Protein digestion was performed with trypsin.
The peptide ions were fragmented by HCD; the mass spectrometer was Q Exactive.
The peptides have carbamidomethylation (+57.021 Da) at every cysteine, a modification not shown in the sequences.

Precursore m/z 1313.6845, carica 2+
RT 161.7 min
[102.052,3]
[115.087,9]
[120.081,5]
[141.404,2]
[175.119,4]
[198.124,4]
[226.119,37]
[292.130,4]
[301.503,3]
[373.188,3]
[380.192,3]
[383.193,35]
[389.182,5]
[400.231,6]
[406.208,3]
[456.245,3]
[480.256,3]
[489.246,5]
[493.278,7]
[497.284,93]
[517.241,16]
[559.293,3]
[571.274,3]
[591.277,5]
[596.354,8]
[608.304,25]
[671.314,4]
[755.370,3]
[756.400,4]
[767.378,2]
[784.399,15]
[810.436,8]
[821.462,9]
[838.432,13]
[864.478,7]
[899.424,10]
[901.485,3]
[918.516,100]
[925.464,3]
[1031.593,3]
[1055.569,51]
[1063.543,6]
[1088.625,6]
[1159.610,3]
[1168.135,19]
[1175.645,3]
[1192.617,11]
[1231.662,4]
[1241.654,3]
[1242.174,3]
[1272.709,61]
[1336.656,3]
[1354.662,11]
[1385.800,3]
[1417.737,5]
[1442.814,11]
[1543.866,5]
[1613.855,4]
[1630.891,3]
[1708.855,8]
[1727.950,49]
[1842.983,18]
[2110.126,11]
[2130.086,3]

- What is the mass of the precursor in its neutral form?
  It comes to 2625.354 Da, via (m/z − 1.00728) × 2.

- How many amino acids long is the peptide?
  Residues: 28.

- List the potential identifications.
  SGFPQPGIDPSTGLPSGLPPGAVPPGAR (prob. 99%)

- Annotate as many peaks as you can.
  {"imm(F)": 120.081, "y1": 175.119, "int(PQ-28)": 198.124, "int(PQ)": 226.119, "b3": 292.130, "int(FPQ)": 373.188, "int(PQPG)": 380.192, "int(PGID)": 383.193, "b4": 389.182, "y4": 400.231, "int(PSTGL)": 456.245, "y5-17": 480.256, "a5": 489.246, "int(PQPGI)": 493.278, "y5": 497.284, "b5": 517.241, "y6": 596.354, "int(PQPGID)": 608.304, "b7": 671.314, "a8": 756.400, "b8-17": 767.378, "b8": 784.399, "y9": 821.462, "y19^2": 864.478, "b9": 899.424, "y10-17": 901.485, "y10": 918.516, "y11": 1031.593, "y23^2": 1055.569, "y12": 1088.625, "y25-17^2": 1159.610, "y25^2": 1168.135, "y13": 1175.645, "y26^2": 1241.654, "y14": 1272.709, "b14-18": 1336.656, "b14": 1354.662, "y15": 1385.800, "y16": 1442.814, "y17": 1543.866, "y18-17": 1613.855, "y18": 1630.891, "b18": 1708.855, "y19": 1727.950, "y20": 1842.983, "y23": 2110.126, "b23": 2130.086}

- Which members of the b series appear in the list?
  b3, b4, b5, b7, b8, b9, b14, b18 and b23.